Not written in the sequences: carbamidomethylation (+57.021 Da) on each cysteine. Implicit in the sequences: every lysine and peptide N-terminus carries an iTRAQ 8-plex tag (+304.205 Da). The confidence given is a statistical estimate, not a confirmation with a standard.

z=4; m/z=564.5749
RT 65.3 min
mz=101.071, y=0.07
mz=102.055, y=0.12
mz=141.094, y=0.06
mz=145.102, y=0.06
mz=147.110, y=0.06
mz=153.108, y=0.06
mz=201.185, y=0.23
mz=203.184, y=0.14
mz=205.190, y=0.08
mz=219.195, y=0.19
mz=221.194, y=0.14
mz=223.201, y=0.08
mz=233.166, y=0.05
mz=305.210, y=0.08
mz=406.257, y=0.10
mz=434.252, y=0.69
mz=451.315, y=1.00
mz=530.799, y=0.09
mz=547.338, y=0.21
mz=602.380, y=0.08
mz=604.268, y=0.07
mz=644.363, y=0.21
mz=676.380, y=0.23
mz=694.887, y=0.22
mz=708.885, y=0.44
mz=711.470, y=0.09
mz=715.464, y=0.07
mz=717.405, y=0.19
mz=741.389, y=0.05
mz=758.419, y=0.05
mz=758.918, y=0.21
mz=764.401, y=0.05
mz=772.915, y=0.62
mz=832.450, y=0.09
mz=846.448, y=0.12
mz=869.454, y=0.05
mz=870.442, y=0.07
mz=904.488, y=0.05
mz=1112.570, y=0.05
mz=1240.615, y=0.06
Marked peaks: 451.315 = y1 | 711.470 = y3 | 434.252 = b1 | 547.338 = b2 | 676.380 = b3 | 904.488 = b5 | 530.799 = b6^2 | 644.363 = b8^2 | 708.885 = b9^2 | 772.915 = b10^2 | 846.448 = b11^2 | 764.401 = b10-NH3^2 | 406.257 = a1 | 101.071 = immonium Q | 102.055 = immonium E | 305.210 = cleaved tag
Assignment: EIEIDRLNEQFIK (prob. 99%)
Elemental formula: C87[13C]14H167N25[15N]2O30 | Calculated monoisotopic mass: 2254.2783 Da | Error: -3.4 ppm | Matched intensity: 64% | Cleavages seen: 10 of 12 | Protein: A-kinase anchoring protein 9 (Akap9, A0A0G2K548)

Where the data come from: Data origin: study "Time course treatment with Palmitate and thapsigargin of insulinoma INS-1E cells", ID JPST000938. The sample was prepared from Rattus rattus. Conditions of this sample: material: INS-1E insulinoma cells; strain: INS-1E. Enzyme: trypsin. The instrument was LTQ Orbitrap Velos, and the fragmentation method was HCD.